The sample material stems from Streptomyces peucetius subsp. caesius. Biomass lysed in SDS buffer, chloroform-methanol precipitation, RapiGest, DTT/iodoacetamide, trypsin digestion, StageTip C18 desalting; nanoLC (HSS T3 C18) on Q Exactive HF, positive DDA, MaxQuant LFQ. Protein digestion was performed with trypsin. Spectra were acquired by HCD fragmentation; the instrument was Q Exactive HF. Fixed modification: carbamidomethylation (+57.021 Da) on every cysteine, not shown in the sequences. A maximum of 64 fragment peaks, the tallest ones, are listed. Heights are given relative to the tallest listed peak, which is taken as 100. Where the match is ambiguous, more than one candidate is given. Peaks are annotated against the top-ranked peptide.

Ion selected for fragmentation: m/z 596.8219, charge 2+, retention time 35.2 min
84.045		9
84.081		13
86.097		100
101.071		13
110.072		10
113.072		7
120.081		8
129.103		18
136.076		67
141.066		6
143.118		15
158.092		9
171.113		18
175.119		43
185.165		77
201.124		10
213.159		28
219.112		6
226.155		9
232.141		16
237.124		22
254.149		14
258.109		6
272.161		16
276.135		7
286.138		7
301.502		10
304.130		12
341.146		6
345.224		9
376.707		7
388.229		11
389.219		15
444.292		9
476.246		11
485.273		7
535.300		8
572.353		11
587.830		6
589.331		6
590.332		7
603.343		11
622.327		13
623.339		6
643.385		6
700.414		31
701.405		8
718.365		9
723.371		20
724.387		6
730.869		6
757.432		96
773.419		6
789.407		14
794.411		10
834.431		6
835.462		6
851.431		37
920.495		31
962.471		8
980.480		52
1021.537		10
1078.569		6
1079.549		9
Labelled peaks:
84.045 Imm-E-18
86.097 Imm-L/I
120.081 Imm-F
158.092 y1-17
175.119 y1
185.165 a2
213.159 b2
258.109 internal EGA
286.138 internal VEG
388.229 y4
535.300 y5
622.327 y6
723.371 y7
794.411 y8
851.431 y9
962.471 y10-18
980.480 y10
1079.549 y11
Interpretation: LVEGATSFGGVR (prob. 99%)
Share of listed intensity explained: 42% | Bond coverage: 9 of 11 | Precursor neutral mass: 1191.629 Da